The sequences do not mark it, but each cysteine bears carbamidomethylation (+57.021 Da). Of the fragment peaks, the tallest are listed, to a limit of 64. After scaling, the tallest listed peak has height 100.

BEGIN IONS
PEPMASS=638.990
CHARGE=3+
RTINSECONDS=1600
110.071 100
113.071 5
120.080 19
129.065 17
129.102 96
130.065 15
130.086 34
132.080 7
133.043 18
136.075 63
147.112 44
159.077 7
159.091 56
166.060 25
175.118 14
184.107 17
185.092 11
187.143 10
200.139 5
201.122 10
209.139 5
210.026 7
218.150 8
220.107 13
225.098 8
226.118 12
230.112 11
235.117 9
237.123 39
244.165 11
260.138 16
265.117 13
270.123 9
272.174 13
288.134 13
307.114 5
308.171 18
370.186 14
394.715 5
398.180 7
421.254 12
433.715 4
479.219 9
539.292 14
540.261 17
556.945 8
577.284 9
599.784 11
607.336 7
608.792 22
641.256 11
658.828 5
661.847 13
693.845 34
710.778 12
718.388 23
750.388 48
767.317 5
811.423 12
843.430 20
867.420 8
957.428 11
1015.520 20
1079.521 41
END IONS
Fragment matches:
* 110.071 = imm(H)
* 129.065 = b2
* 129.102 = y1-H2O
* 130.086 = y1-NH3
* 147.112 = y1
* 159.091 = imm(W)
* 230.112 = b3
* 308.171 = int AVH
* 398.180 = b4-H2O
* 421.254 = int LAVH
* 540.261 = y9(2+)
* 599.784 = y10-H2O(2+)
* 608.792 = y10(2+)
* 641.256 = y5
* 661.847 = y12-CH4SO(2+)
* 693.845 = y12(2+)
* 718.388 = y13-CH4SO(2+)
* 750.388 = y13(2+)
* 811.423 = y14-CH4SO(2+)
* 843.430 = y14(2+)
* 1015.520 = y9-CH4SO
* 1079.521 = y9
Rank 1: AGTWLAVHPNKVSM[Oxidation]MEK
Posterior probability: 65%
Could also be: AGTWLAVHPNKVSMM[Oxidation]EK 35%
These differ only in where the modification sits.
Species: Homo sapiens
Neutral mass: 1913.948 Da

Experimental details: The material is from Homo sapiens. Fragmentation technique: HCD.